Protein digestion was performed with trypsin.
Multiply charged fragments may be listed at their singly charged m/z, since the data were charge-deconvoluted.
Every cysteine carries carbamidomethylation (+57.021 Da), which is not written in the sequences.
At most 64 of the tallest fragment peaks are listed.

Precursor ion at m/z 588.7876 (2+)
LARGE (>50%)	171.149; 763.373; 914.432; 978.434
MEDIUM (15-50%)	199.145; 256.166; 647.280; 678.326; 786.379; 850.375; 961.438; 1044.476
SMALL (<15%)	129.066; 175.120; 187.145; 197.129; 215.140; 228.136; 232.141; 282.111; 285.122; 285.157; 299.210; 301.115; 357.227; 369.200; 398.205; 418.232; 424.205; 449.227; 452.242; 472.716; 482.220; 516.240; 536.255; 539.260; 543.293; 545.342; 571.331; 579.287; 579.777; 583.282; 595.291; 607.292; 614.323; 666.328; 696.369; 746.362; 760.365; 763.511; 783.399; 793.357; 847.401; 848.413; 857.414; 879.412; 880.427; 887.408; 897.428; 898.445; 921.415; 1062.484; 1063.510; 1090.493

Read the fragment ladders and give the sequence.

Charge 2+ and m/z 588.7876 put the neutral mass of the precursor at 1175.561 Da.

y ladder as read from the C-terminus, with water plus a proton (19.018) as the base:
y1 175.120: +156.102 = R
y ion 536.255: +361.135 = a gap, not read here
y ion 607.292: +71.037 = A
y ion 678.326: +71.034 = A
y ion 793.357: +115.031 = D
y ion 850.375: +57.018 = G
y ion 921.415: +71.040 = A
y ion 978.434: +57.019 = G
Interval from the last y ion to the full peptide (MH+): 198.13 = a gap consistent with V + V

From a start of one proton (1.007), the b ions read from the N-terminal end:
b2 199.145: +198.138 = a gap consistent with V + V
b3 256.166: +57.021 = G

That gives (198.138 Da)GAGDAA(361.135 Da)R; these steps do not settle the rest.

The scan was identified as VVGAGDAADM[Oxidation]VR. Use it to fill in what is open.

198.138 Da is VV, whose residues add up to 198.137.
361.135 Da is DM[Oxidation]V, whose residues add up to 361.131.
Calculated mass 1175.560 Da; observed 1175.561 Da.

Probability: 99%
Matched peaks: 175.120 -> y1, 536.255 -> y4, 607.292 -> y5, 678.326 -> y6, 793.357 -> y7, 850.375 -> y8, 921.415 -> y9, 978.434 -> y10, 539.260 -> y11++, 199.145 -> b2, 256.166 -> b3, 357.227 -> y3-CH4SO, 543.293 -> y5-CH4SO, 786.379 -> y8-CH4SO, 857.414 -> y9-CH4SO, 914.432 -> y10-CH4SO, 171.149 -> a2, 579.777 -> prec-H2O++, 228.136 -> int. VGA, 285.157 -> int. VGAG, 301.115 -> int. GAGD